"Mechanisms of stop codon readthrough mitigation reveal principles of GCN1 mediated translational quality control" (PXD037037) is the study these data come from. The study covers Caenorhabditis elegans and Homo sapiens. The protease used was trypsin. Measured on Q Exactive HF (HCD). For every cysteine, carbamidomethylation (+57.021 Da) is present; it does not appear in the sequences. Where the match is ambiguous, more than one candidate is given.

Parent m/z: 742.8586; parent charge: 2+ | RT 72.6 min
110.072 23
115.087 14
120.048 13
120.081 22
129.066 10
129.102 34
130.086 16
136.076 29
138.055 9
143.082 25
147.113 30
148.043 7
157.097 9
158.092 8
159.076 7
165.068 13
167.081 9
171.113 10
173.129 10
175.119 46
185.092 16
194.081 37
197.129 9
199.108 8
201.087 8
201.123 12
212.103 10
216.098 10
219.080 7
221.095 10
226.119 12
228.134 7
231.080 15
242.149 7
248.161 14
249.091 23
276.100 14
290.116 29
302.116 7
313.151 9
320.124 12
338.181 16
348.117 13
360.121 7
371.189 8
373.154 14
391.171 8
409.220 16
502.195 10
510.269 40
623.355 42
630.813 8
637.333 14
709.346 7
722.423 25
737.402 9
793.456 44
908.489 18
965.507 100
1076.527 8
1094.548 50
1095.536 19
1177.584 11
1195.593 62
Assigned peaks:
  175.119 y1+
  338.181 y2+
  409.220 y3+
  510.269 y4+
  623.355 y5+
  722.423 y6+
  793.456 y7+
  908.489 y8+
  965.507 y9+
  1094.548 y10+
  1195.593 y11+
  143.082 b2+
  290.116 b3+
  391.171 b4+
  158.092 y1-NH3+
  1076.527 y10-H2O+
  1177.584 y11-H2O+
  226.119 b3-CH4SO+
  373.154 b4-H2O+
  502.195 b5-H2O+
  115.087 a2+
  171.113 internal AV
  219.080 internal AM[Oxidation]
  221.095 internal M[Oxidation]T-CO
  231.080 internal M[Oxidation]T-H2O
  249.091 internal M[Oxidation]T
  136.076 immonium Y
Likeliest peptide: AAM[Oxidation]TEGDAVITAYR, probability 0.99
PTMs: oxidation on M3
Mass error: +3.3 ppm
Explained intensity: 59%
Bonds covered: 12 of 13
Order not fixed by the main ion series: none